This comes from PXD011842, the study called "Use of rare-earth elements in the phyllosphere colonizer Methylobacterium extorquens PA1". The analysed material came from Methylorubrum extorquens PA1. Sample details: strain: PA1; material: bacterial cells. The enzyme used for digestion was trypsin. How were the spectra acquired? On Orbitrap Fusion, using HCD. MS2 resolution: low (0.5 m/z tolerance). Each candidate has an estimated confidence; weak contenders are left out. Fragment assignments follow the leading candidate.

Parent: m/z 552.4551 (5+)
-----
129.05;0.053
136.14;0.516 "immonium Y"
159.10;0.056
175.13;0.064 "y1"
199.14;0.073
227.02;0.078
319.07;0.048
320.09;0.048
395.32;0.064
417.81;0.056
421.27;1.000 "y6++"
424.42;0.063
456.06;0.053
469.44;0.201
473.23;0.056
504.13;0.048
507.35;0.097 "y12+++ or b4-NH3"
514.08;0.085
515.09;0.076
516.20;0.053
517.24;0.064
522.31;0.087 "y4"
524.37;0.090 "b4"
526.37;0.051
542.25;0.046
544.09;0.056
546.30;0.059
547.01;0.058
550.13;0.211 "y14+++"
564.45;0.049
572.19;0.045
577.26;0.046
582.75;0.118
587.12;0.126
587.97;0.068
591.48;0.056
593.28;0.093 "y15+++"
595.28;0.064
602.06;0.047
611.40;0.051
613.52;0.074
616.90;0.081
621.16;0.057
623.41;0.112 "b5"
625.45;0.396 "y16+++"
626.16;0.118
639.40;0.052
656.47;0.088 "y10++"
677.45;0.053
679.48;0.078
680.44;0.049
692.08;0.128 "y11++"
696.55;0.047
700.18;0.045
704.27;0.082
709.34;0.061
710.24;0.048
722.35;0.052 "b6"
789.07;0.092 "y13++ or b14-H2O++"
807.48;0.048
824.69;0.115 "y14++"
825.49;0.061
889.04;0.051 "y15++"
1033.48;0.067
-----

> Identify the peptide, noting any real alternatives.
TC(cam)DFVVYPEAGHAFHADYRPSYR (confident)

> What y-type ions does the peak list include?
y1, y4, y6, y10, y11, y14, y15 and y16.

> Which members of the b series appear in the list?
b4, b5 and b6.

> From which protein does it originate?
Dienelactone hydrolase family protein (KEC54_10230, A0AAX3WMI3), residues 248 to 270; it is shared, with other genes numbering 2.

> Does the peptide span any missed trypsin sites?
The peptide contains none.